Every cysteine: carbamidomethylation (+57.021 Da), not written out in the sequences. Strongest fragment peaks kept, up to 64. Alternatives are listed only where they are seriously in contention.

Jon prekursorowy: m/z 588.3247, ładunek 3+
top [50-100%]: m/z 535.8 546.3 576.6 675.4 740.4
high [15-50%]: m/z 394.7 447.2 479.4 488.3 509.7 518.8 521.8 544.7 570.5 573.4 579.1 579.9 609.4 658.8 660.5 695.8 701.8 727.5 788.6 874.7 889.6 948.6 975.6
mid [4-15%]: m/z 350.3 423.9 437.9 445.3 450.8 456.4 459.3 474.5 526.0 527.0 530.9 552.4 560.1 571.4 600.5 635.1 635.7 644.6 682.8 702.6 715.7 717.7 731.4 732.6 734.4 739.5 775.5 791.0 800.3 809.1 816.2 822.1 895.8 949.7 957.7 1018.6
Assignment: IGLKDSIFTIEVNGEK
Est. probability: 99%
Modifications: none | Elemental formula: C79H131N19O26 | Precursor mass error: +0.6 ppm | Share of listed intensity explained: 41% | Cleavages seen: 8 of 15 | Protein match: Acetate kinase (ackA, A6QHP5)
Peak assignments: 447.2 is y4; 546.3 is y5; 675.4 is y6; 788.6 is y7; 394.7 is y7²⁺; 889.6 is y8; 445.3 is y8²⁺; 518.8 is y9²⁺; 740.4 is y13²⁺; 727.5 is b7; 874.7 is b8; 437.9 is b8²⁺; 975.6 is b9; 609.4 is b11²⁺; 809.1 is b15²⁺; 1018.6 is y9-H2O; 479.4 is b9-H2O²⁺

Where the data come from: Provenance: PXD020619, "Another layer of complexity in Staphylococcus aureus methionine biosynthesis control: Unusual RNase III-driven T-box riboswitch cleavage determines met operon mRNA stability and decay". Species: Staphylococcus aureus subsp. aureus str. Newman. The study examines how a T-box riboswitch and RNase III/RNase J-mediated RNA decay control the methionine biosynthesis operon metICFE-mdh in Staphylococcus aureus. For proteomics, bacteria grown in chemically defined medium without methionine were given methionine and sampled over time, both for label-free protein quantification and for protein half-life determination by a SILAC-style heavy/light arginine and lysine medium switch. The peptides come from proteins digested with trypsin. Fragmentation was carried out by CID. MS2 resolution: low (0.5 m/z tolerance).